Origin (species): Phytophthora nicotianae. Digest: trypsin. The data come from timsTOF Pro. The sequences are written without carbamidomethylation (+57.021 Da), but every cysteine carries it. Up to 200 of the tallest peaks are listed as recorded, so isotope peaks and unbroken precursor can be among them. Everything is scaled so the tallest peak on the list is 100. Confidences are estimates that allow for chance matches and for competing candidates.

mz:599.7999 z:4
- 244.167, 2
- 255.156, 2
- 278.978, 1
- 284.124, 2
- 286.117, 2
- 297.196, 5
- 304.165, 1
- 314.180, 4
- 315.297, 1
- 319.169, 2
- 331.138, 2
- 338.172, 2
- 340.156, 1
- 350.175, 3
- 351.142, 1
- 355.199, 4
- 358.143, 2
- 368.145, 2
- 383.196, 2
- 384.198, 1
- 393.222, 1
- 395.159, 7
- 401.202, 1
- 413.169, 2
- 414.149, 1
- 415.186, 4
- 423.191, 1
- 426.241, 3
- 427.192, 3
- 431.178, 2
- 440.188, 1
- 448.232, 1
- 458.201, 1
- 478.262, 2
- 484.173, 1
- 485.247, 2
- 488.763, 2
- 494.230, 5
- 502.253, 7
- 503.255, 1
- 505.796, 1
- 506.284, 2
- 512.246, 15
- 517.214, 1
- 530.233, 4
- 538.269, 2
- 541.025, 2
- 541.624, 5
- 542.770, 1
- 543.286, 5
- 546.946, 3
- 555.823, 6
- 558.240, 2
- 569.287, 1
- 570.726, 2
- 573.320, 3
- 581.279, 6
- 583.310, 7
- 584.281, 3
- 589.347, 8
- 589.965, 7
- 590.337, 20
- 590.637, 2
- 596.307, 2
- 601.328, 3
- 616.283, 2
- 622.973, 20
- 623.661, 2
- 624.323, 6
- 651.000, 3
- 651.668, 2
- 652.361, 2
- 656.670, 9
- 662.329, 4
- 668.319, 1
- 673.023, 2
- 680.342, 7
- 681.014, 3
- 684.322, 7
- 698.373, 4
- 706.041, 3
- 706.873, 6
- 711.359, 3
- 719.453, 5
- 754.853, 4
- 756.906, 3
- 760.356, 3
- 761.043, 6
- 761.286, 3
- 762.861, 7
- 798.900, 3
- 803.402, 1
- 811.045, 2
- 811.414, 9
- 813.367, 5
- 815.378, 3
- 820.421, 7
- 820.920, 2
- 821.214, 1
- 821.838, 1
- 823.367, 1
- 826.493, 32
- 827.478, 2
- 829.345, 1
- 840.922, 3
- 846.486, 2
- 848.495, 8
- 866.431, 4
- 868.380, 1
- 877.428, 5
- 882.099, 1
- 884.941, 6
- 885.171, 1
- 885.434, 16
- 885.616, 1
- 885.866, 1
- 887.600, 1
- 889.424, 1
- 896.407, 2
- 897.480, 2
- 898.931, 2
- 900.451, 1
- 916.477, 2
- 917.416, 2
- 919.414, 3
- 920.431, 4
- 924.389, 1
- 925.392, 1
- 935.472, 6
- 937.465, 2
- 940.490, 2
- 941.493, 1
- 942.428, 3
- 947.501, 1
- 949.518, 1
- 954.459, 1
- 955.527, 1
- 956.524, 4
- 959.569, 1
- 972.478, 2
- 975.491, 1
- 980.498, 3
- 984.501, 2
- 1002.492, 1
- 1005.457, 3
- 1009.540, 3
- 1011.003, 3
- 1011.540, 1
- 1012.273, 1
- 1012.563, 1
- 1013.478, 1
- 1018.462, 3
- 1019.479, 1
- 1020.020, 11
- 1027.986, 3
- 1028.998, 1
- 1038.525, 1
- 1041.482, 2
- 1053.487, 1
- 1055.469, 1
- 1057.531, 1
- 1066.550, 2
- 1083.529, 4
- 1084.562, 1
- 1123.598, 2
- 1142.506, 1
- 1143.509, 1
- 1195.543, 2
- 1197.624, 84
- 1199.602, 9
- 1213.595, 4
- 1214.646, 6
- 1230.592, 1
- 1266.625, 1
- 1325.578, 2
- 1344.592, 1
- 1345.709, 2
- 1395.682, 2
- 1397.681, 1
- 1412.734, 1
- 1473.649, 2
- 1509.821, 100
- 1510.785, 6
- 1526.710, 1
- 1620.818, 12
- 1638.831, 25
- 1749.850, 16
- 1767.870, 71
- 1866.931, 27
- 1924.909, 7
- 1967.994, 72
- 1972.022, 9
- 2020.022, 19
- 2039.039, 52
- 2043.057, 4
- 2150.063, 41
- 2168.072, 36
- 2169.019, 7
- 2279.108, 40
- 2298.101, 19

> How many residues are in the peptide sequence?
Peptide length = 21 residues.

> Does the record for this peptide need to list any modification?
Negative.

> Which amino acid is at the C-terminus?
That is lysine (K).

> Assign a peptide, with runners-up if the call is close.
  VEEATVEEPAKEEEPKVEEPK (prob. 0.98)

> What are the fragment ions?
1967.994  y17
1767.870  y15
2039.039  y18
2150.063  y19-H2O
2279.108  y20-H2O
2168.072  y19
1866.931  y16
1638.831  y14
622.973  y16 3+
1749.850  y15-H2O
512.246  b5-H2O
1620.818  y14-H2O
1020.020  y18 2+
656.670  y17 3+
811.414  y14-NH3 2+
684.322  int. PAKEEE
502.253  y4
680.342  y18 3+
589.965  y15 3+
583.310  y5-H2O
706.873  y12 2+
297.196  int. PAK
1213.595  y10
355.199  y3-H2O
1011.003  y18-H2O 2+
584.281  y5-NH3
546.946  y14 3+
319.169  y8 3+
984.501  y17 2+
1066.550  y9-H2O
431.178  int. EEAT
478.262  y8 2+
244.167  y2
1395.682  y12-NH3
955.527  y8
340.156  b3-H2O
1412.734  y12
975.491  y17-H2O 2+
503.255  y4 isotope
542.770  y19 4+
1084.562  y9
401.202  int. EATV
889.424  b16-H2O 2+